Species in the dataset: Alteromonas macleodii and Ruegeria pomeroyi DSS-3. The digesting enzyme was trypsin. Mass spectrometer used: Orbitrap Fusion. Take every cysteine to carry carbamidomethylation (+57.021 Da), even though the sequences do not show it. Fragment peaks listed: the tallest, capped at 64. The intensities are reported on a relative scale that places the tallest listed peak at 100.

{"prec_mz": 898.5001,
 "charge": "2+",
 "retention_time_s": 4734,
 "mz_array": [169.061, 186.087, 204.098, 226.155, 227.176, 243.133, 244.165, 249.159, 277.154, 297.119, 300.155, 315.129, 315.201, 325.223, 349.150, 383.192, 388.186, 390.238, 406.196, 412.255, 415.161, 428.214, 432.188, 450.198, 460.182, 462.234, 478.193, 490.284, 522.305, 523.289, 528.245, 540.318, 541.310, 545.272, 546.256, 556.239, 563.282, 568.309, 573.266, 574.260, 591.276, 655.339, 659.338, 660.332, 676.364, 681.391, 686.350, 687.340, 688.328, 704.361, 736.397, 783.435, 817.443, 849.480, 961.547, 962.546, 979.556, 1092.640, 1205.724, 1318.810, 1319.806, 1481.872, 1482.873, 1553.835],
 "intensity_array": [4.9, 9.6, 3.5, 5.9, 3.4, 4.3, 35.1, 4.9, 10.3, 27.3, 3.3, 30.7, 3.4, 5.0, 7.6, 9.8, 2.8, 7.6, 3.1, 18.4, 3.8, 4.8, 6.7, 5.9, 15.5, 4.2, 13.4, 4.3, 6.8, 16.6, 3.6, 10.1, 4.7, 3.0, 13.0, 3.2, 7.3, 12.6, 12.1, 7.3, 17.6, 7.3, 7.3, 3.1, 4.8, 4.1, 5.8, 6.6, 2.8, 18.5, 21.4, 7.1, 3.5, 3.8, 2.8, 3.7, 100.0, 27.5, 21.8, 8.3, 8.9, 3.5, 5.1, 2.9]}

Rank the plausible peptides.
EGQYLLIPVKDQPAPK, probability 99%

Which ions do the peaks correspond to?
169.061,b2-H2O
186.087,int. GQ
226.155,y2-H2O
227.176,int. LL
244.165,y2
249.159,int. YL-CO
277.154,int. YL
297.119,b3-H2O
315.129,b3
315.201,y3
325.223,int. PVK
349.150,int. GQY
390.238,int. YLL
412.255,y4
450.198,a4
460.182,b4-H2O
462.234,int. GQYL
478.193,b4
490.284,y9^2
523.289,y5-NH3
540.318,y5
563.282,a5
568.309,int. PVKDQ
573.266,b5-H2O
591.276,b5
655.339,y6
676.364,a6
686.350,b6-H2O
687.340,b6-NH3
704.361,b6
783.435,y7
817.443,b7
961.547,y9-H2O
979.556,y9
1092.640,y10
1205.724,y11
1318.810,y12
1319.806,y12 iso1
1481.872,y13
1482.873,y13 iso1

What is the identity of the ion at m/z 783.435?
Ion y7 is the peak at m/z 783.435: the last 7 residues (KDQPAPK), charge 1+.

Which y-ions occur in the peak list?
y2, y3, y4, y5, y6, y7, y9, y10, y11, y12 and y13.

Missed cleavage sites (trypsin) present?
1, located after K10.